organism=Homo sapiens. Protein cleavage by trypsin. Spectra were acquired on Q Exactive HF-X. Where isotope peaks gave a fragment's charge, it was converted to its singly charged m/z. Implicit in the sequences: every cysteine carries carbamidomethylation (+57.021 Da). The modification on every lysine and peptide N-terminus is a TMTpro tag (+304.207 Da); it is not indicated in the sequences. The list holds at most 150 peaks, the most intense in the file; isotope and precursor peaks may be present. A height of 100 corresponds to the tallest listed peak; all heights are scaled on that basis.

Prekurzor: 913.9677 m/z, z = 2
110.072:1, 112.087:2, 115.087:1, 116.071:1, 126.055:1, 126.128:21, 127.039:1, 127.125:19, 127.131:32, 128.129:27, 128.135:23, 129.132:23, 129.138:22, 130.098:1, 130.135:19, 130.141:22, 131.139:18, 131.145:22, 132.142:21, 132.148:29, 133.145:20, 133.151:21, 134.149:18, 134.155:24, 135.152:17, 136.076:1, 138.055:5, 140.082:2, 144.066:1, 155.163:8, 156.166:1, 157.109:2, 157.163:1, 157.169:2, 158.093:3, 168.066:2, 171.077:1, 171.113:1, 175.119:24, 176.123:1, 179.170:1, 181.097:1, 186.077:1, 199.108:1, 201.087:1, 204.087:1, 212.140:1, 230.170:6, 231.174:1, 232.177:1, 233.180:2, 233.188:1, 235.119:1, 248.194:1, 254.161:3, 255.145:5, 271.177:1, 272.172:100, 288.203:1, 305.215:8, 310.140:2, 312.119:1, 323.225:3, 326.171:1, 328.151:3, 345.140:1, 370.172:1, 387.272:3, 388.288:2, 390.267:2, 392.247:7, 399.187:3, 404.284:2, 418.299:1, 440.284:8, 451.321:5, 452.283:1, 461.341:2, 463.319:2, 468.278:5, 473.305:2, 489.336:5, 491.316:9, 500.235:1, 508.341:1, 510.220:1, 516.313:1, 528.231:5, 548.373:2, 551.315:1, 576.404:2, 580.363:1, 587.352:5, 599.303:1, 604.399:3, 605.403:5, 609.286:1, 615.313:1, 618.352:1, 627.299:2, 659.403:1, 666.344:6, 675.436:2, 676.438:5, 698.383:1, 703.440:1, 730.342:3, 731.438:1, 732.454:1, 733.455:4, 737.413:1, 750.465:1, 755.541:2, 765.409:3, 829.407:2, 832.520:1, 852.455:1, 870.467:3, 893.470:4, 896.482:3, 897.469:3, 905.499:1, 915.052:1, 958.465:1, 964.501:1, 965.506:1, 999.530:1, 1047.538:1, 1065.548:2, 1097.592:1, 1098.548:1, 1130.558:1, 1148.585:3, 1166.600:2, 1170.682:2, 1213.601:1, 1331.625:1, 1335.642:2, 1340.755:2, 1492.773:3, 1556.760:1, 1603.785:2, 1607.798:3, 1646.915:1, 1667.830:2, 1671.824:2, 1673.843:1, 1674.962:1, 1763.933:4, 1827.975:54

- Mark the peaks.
  y1 (175.119), y2 (272.172), y6 (698.383), y8 (870.467), y10 (1097.592), b1 (468.278), b2 (615.313), b3 (730.342), b4 (829.407), y1-H2O (157.109), y1-NH3 (158.093), y2-H2O (254.161), y2-NH3 (255.145), y3-NH3 (370.172), y8-H2O (852.455), b2-CH4SO (551.315), b3-CH4SO (666.344), b4-CH4SO (765.409), b5-CH4SO (893.470), b6-CH4SO (964.501), b7-CH4SO (1065.548), b8-CH4SO (1166.600), a1 (440.284), internal-PLD (326.171), imm R-NH3 (112.087), imm Y (136.076), whole tag (305.215), reporter ion (126.128), reporter ion (127.125), reporter ion (127.131), reporter ion (128.129), reporter ion (128.135), reporter ion (129.132), reporter ion (129.138), reporter ion (130.135), reporter ion (130.141), reporter ion (131.139), reporter ion (131.145), reporter ion (132.142), reporter ion (132.148), reporter ion (133.145), reporter ion (133.151), reporter ion (134.149), reporter ion (134.155), reporter ion (135.152), y1 M+1 (176.123), b6-CH4SO M+1 (965.506)

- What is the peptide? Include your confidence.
  YM[Oxidation]DVQATTPLDPR (prob. 99%)

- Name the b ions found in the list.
  b1, b2, b3 and b4.